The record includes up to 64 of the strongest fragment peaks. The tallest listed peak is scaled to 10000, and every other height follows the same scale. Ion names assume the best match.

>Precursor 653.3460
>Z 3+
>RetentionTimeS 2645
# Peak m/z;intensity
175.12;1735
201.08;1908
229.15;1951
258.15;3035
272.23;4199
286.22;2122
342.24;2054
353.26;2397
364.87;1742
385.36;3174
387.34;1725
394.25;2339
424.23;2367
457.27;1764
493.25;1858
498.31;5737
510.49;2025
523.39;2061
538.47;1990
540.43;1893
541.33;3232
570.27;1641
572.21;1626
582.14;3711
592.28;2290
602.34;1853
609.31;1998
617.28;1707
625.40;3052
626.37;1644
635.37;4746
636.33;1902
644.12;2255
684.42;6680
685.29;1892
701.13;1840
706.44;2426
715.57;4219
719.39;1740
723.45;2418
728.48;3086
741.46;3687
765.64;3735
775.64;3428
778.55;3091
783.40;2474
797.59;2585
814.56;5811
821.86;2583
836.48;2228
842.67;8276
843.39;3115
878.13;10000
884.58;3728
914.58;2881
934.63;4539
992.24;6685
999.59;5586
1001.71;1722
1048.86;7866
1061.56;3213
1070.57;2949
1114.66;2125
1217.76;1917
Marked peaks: 175.12 y1 +R, 272.23 y2 +P, 385.36 y3 +I, 498.31 y4 +L, 684.42 y5 +E[+57.0215], 797.59 y6 +L, 884.58 y7 +S, 999.59 y8 +D, 1070.57 y9 +A, 1217.76 y10 +F, 609.31 y10++, 258.15 b2 +EQ, 541.33 b5 +LAV, 741.46 b7 +EA, 353.26 b3-H2O, 424.23 b4-H2O, 523.39 b5-H2O, 723.45 b7-H2O, 778.55 b14-H2O++, 685.29 y5 M+1
Peptide candidates:
* EQLAVEAFADSLE[+57.0215]LIPR | highly likely, 90%
Precursor error: +0.3 ppm
Share of listed intensity explained: 33%
Backbone bonds with an ion: 12 of 16
Precursor neutral mass: 1957.016 Da

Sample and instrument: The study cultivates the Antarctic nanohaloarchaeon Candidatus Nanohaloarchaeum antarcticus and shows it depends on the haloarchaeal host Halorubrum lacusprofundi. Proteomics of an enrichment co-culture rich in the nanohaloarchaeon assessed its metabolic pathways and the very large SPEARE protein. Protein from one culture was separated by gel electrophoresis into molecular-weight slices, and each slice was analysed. Sample details: run type: fraction series; organism: Candidatus Nanohaloarchaeum antarcticus with Halorubrum lacusprofundi (enrichment co-culture); material: cells (whole cell protein extract); extract: SDS-PAGE gel slice, in-gel trypsin digest; fraction: gel slice 52-95 kDa. Peptides were generated by digestion with trypsin. The instrument used was Orbitrap Fusion Lumos. Fragments were measured at unit resolution, so match them within 0.5 m/z.